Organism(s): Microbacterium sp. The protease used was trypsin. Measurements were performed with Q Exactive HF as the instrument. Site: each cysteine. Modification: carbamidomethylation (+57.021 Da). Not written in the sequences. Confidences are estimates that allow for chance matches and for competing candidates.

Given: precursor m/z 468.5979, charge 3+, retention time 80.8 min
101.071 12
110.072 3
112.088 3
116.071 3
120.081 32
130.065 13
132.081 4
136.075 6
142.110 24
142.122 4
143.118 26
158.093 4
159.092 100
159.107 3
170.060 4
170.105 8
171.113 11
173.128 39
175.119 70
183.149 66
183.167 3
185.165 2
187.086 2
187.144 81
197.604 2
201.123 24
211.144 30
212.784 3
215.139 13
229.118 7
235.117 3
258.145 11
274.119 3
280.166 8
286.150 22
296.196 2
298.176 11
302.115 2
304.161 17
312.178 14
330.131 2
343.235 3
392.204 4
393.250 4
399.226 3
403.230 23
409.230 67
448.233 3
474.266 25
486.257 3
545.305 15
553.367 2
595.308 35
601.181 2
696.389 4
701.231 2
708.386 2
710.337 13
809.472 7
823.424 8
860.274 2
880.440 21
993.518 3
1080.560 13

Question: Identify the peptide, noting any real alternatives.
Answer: LPISLGLDWPHR (almost certain)

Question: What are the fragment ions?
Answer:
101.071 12 ?
110.072 3 imm(H)
112.088 3 imm(R-NH3)
116.071 3 ?
120.081 32 ?
130.065 13 ?
132.081 4 ?
136.075 6 ?
142.110 24 ?
142.122 4 ?
143.118 26 internal-LG-CO
158.093 4 y1-NH3+
159.092 100 imm(W)
159.107 3 ?
170.060 4 ?
170.105 8 ?
171.113 11 internal-LG
173.128 39 internal-IS-CO
175.119 70 y1+
183.149 66 a2+
183.167 3 ?
185.165 2 ?
187.086 2 ?
187.144 81 ?
197.604 2 ?
201.123 24 internal-IS
211.144 30 b2+
212.784 3 ?
215.139 13 ?
229.118 7 internal-LD
235.117 3 internal-PH
258.145 11 internal-SLG
274.119 3 internal-DW-CO
280.166 8 internal-PIS-H2O
286.150 22 ?
296.196 2 ?
298.176 11 internal-PIS
302.115 2 internal-DW
304.161 17 ?
312.178 14 y2+
330.131 2 ?
343.235 3 ?
392.204 4 y3-NH3+
393.250 4 b4-H2O+
399.226 3 internal-LGLD
403.230 23 ?
409.230 67 y3+
448.233 3 ?
474.266 25 ?
486.257 3 ?
545.305 15 ?
553.367 2 ?
595.308 35 y4+
601.181 2 ?
696.389 4 ?
701.231 2 ?
708.386 2 ?
710.337 13 y5+
809.472 7 b8+
823.424 8 y6+
860.274 2 ?
880.440 21 y7+
993.518 3 y8+
1080.560 13 y9+

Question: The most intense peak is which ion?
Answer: The peak at m/z 159.092 is imm(W): the immonium ion of tryptophan.

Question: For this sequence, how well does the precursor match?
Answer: Computed m/z 468.5980, giving -0.2 ppm error.